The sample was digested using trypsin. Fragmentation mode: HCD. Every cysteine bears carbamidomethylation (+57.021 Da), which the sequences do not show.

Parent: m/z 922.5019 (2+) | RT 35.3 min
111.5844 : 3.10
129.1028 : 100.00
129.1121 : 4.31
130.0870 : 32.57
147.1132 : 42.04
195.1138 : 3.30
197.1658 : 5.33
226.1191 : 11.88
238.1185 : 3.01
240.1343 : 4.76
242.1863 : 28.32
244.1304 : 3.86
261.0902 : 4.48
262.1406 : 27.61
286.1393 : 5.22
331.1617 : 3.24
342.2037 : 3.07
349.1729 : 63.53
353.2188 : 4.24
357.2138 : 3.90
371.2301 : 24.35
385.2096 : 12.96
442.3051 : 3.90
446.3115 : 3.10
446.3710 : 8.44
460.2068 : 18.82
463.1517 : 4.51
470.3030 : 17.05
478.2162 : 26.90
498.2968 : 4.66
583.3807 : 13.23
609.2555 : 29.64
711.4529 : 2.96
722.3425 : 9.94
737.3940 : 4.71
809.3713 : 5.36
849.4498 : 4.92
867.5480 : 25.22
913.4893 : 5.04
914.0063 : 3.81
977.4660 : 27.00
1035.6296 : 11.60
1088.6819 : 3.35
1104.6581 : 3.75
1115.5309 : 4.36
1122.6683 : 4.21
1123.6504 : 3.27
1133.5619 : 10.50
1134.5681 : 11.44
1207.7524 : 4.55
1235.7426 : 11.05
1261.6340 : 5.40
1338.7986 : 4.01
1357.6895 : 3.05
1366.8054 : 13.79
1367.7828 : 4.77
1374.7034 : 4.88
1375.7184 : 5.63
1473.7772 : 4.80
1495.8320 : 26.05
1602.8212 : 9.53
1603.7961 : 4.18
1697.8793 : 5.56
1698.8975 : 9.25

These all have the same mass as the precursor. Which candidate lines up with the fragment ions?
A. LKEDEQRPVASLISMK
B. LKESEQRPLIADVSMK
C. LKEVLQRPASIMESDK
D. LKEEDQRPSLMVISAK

C = LKEVLQRPASIMESDK. The counts of b and y ions that match are 8 for A, 8 for B, 27 for C and 8 for D.

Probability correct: 99%
Ion assignments:
y1: 147.1132
y2: 262.1406
y3: 349.1729
y4: 478.2162
y5: 609.2555
y6: 722.3425
y7: 809.3713
y9: 977.4660
y10: 1133.5619
y11: 1261.6340
y12: 1374.7034
y13: 1473.7772
y13++: 737.3940
y14: 1602.8212
b2: 242.1863
b3: 371.2301
b4: 470.3030
b5: 583.3807
b6: 711.4529
b7: 867.5480
b9: 1035.6296
b10: 1122.6683
b11: 1235.7426
b12: 1366.8054
b13: 1495.8320
b15: 1697.8793
b15++: 849.4498
y1-H2O: 129.1028
y1-NH3: 130.0870
y2-H2O: 244.1304
y3-H2O: 331.1617
y4-H2O: 460.2068
y12-NH3: 1357.6895
b3-H2O: 353.2188
b10-H2O: 1104.6581
a4: 442.3051
a11: 1207.7524
a12: 1338.7986
parent-H2O++: 913.4893
int. ME: 261.0902
int. EVL: 342.2037
int. KEV: 357.2138
int. MESD: 463.1517
y10 isotope: 1134.5681
y12 isotope: 1375.7184